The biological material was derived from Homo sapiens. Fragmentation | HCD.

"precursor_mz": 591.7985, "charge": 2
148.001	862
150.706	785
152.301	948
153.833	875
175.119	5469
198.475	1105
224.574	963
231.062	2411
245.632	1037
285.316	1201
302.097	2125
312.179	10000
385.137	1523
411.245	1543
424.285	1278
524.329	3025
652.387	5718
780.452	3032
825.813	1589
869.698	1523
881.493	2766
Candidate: DDATQQLVHR
Match probability: 0.99
PTMs: none
Chemical formula: C48H79N17O18
Precursor mass error: +3.0 ppm
Share of listed intensity explained: 76%
Bond coverage: 8 of 9
Protein: Copine-4 (CPNE4, Q96A23)
Position in protein: 186-195
Residues the ladder does not order: none
Fragment matches: y1 at 175.12; b2 at 231.06; b3 at 302.10; y2 at 312.18; b4-H2O at 385.14; y3 at 411.25; y4 at 524.33; y5 at 652.39; y6 at 780.45; y7 at 881.49